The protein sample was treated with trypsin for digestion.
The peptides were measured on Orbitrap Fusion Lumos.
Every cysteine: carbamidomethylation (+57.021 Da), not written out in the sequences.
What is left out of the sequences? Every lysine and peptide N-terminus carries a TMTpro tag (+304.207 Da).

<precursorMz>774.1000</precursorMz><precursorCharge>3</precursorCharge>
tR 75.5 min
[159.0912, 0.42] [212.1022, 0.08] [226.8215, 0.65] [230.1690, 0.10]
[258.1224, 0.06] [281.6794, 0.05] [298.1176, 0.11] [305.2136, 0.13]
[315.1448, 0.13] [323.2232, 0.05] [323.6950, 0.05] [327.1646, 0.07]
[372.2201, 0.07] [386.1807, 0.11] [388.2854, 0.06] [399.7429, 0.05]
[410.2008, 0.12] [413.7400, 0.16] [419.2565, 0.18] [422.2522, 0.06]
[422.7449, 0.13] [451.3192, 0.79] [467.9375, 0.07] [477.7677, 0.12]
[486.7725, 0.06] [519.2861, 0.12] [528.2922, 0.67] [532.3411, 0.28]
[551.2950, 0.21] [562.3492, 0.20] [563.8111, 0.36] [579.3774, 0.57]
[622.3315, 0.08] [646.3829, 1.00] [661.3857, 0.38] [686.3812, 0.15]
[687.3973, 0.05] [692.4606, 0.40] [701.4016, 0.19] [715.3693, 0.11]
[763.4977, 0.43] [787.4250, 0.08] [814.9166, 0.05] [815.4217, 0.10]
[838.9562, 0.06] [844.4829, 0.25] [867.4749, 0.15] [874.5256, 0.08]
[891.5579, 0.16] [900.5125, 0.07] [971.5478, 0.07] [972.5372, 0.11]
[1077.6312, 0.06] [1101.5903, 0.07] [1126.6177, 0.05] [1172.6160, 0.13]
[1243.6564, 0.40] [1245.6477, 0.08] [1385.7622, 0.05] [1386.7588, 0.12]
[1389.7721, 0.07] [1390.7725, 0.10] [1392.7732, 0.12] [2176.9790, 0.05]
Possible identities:
* NINPTQT[Formyl]AAWQALQK	highly likely
Elemental formula: C91[13C]14H168N24[15N]4O30; Theoretical neutral mass: 2319.2832 Da
Ions assigned: {"b(3)": 646.38, "y(1)": 451.32, "y(2)": 579.38, "y(4)": 763.50, "Imm-W": 159.09, "b(9)": 1243.66, "y(3)": 692.46, "b(2)": 532.34, "b(5)": 844.48, "y(2)-NH3": 562.35, "b(1)": 419.26, "y(5)": 891.56, "cleaved tag": 305.21, "b(8)": 1172.62, "internal WQ": 315.14, "b(6)": 972.54, "internal AWQ": 386.18, "internal NP": 212.10, "y(5)-NH3": 874.53, "internal PTQ": 327.16, "b(7)": 1101.59, "y(6)": 1077.63, "internal AW": 258.12, "y(2)-NH3^2": 281.68}